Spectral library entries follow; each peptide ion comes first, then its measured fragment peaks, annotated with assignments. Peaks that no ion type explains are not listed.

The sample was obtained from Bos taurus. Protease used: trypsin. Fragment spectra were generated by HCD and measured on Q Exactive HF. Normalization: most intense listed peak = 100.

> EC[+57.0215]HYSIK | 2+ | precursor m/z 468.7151
110.071[68] "imm. H"
129.102[100] "y1-H2O"
130.086[45] "y1-NH3"
136.076[17] "imm. Y"
147.113[87] "y1"
260.196[22] "y2"
324.176[14] "y5++"
347.229[16] "y3"
404.198[12] "y6++"
409.127[22] "b3-H2O"
459.704[20] "parent-H2O++"
510.291[22] "y4"
572.197[9] "b4-H2O"
647.348[22] "y5"
659.221[21] "b5-H2O"
Confidence in the match: very high, 99%

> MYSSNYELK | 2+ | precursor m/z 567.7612
129.102[31] "y1-H2O"
130.086[12] "y1-NH3"
136.076[52] "imm. Y"
147.113[30] "y1"
260.197[20] "y2"
267.117[100] "a2"
295.110[10] "b2"
371.227[10] "y3-H2O"
552.302[11] "y4"
822.404[11] "y7-H2O"
840.410[69] "y7"
1003.469[26] "y8"
Confidence in the match: very high, 99%

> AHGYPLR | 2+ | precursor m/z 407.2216
110.071[100] "imm. H"
136.076[30] "imm. Y"
158.092[11] "y1-NH3"
175.119[51] "y1"
181.109[25] "a2"
209.104[48] "b2"
266.125[12] "b3"
368.229[11] "y3-NH3"
371.702[20] "y6++"
385.255[9] "y3"
429.186[22] "b4"
548.319[9] "y4"
605.339[72] "y5"
Confidence in the match: very high, 99%